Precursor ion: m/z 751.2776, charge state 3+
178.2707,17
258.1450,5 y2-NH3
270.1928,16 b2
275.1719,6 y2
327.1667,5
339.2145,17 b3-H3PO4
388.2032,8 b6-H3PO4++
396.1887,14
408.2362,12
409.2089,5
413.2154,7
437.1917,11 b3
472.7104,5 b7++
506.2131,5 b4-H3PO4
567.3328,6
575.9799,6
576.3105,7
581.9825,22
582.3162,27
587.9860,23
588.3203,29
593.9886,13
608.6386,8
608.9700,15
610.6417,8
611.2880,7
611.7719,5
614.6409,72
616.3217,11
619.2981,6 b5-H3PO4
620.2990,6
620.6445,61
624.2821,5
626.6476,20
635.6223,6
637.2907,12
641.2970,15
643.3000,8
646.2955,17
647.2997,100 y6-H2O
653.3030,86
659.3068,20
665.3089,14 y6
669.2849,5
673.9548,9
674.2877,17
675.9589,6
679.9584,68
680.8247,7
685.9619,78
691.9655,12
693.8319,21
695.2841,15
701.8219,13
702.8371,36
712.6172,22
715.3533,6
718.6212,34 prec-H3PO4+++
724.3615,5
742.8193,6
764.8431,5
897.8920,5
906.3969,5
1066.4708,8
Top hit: RLS[Phospho]S[Phospho]LRAS[Phospho]T[Phospho]S[Phospho]KSESSQK, 25%; else RLS[Phospho]S[Phospho]LRAS[Phospho]TS[Phospho]KS[Phospho]ESSQK, 5%; else RLS[Phospho]S[Phospho]LRASTS[Phospho]KS[Phospho]ESS[Phospho]QK, 5%; else RLS[Phospho]S[Phospho]LRAS[Phospho]TS[Phospho]KSESS[Phospho]QK, 5%

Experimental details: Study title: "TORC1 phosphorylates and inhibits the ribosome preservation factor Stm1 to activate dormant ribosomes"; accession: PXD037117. Species in the dataset: Saccharomyces cerevisiae and Homo sapiens. Conditions of this sample: extract: phosphopeptides (Fe(III)-IMAC enrichment). MS instrument: Orbitrap Fusion Lumos.